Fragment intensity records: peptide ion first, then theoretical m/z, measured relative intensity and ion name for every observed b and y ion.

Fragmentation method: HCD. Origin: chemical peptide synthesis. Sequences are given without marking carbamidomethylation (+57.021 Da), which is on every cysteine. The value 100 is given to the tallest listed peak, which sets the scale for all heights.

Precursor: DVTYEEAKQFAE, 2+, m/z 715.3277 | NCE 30
148.060 82 y1
215.103 100 b2
219.098 69 y2
316.150 81 b3
366.166 11 y3
468.719 2 b8++
479.214 7 b4
494.225 12 y4
532.748 6 b9++
557.756 4 y9++
606.283 4 b10++
608.256 12 b5
622.320 38 y5
693.357 37 y6
737.299 13 b6
808.336 16 b7
822.399 41 y7
936.431 11 b8
951.442 58 y8
1064.490 39 b9
1114.505 27 y9
1211.558 15 b10
1215.553 18 y10
1282.595 4 b11

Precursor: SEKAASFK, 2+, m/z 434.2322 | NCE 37
147.113 71 y1
217.082 21 b2
294.181 37 y2
326.195 11 y6++
345.177 2 b3
381.213 79 y3
416.214 14 b4
452.250 41 y4
523.287 100 y5
574.283 8 b6
651.382 58 y6
780.425 3 y7

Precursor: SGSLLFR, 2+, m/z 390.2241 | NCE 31
145.061 35 b2
175.119 35 y1
232.093 18 b3
274.681 1 y4++
322.187 44 y2
345.177 1 b4
435.271 100 y3
548.355 38 y4
635.388 38 y5
692.409 23 y6